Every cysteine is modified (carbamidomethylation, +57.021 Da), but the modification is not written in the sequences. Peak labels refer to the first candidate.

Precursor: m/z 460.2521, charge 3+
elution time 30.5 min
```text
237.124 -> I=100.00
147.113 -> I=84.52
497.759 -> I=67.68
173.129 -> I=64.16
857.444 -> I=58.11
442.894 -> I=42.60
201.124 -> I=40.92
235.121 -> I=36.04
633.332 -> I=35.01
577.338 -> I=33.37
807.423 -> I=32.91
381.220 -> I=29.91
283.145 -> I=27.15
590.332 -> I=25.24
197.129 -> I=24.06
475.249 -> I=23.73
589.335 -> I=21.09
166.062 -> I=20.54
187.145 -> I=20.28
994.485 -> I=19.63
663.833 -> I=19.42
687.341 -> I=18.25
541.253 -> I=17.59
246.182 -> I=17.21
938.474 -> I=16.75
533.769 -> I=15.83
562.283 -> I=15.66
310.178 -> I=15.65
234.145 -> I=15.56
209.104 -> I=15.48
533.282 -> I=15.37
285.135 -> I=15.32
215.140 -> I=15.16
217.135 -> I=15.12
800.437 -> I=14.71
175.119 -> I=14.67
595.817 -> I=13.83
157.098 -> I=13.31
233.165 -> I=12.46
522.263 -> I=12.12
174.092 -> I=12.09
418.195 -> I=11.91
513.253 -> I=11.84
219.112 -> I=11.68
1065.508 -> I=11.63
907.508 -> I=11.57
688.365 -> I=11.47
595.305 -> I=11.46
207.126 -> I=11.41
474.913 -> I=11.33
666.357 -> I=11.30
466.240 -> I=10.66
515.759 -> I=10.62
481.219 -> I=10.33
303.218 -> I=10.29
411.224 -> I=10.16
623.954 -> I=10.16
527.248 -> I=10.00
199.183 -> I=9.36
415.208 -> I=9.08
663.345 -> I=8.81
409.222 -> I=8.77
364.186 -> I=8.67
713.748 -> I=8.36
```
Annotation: {"147.113": "y1 +K", "310.178": "y2 +Y", "411.224": "y3 +T", "687.341": "y5 +FE", "857.444": "y7 +GL", "994.485": "y8 +H", "497.759": "y8²⁺", "533.282": "y9²⁺ +A", "633.332": "y11²⁺ +SL", "201.124": "b2 +IS", "522.263": "y4-H2O", "173.129": "a2", "409.222": "int. SLAH"}
Plausible peptides: {"ISLAHGLFETYK": "confident, 99%"}
Molecular formula: C65H99N15O18
Precursor error: +3.8 ppm
Explained intensity: 33%
Backbone bonds with an ion: 9 of 11
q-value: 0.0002
Residues whose order the peaks leave open: G6-L7, F8-E9

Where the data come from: Experimental condition: organism: Plasmodium falciparum; strain: NF54; extract: streptavidin pull-down of biotinylated proteins; method: nanoLC-MS/MS Orbitrap Exploris 480 DDA positive mode. Cleavage enzyme: trypsin. Peptides were fragmented with HCD.